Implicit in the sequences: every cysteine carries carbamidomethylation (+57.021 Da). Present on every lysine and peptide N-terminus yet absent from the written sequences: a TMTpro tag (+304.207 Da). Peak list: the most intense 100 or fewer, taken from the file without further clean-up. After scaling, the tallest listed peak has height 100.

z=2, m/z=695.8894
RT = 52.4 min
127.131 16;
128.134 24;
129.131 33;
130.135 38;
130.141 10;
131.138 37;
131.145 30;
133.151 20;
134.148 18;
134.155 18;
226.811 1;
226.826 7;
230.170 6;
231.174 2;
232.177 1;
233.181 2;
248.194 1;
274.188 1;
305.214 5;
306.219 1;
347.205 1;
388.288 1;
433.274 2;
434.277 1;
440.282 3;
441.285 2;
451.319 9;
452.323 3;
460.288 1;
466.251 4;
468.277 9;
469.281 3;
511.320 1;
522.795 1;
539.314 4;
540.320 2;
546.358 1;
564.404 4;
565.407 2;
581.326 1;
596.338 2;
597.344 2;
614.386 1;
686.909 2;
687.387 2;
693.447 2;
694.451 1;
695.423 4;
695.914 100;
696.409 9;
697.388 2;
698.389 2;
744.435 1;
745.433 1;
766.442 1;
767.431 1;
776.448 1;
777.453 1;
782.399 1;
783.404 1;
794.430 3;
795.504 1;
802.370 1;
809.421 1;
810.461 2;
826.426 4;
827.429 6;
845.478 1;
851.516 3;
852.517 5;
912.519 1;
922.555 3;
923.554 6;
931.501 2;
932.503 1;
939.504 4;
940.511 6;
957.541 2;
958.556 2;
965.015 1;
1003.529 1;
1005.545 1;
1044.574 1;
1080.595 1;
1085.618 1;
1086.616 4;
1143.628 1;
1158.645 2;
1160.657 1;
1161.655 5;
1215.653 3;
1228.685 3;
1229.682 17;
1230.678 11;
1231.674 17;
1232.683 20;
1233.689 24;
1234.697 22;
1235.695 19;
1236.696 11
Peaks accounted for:
  347.205 y3
  460.288 y4
  597.344 y5
  810.461 y7
  939.504 y8
  581.326 b2
  794.430 b4
  931.501 b5
  466.251 b5^2+
  1044.574 b6
  522.795 b6^2+
  766.442 a4
  687.387 precursor-NH3^2+
  305.214 tag ion
  127.131 reporter ion
  128.134 reporter ion
  129.131 reporter ion
  130.135 reporter ion
  130.141 reporter ion
  131.138 reporter ion
  131.145 reporter ion
  133.151 reporter ion
  134.148 reporter ion
  134.155 reporter ion
  306.219 tag ion 13C
  932.503 b5 13C
Candidates, best first:
1. FENVHLATR (good, 90%)
Elemental formula: C56[13C]7H100N16[15N]2O17
Share of listed intensity explained: 41%
Bonds covered: 5 of 8
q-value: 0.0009
Protein match: succinate dehydrogenase (sdhA, Q6MRQ0)
Position in protein: 627-635
Taxon: Bdellovibrio bacteriovorus
Likely also present: YAGTELK [z=2] - y1 451.319, b2 539.314, y2 564.404, b3 596.338, y3 693.447, b4 697.388, b5 826.426, y5 851.516, y6 922.555

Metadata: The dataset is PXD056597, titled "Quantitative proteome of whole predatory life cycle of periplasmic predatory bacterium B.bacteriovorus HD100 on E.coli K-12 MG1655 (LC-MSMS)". Sample origin: Bdellovibrio bacteriovorus HD100. Conditions of this sample: strain: HD100 and K-12 MG1655; material: cell pellet; genotype: wild type; medium: Ca/HEPES buffer. The protein sample was treated with trypsin for digestion. Which instrument? Orbitrap Fusion Lumos.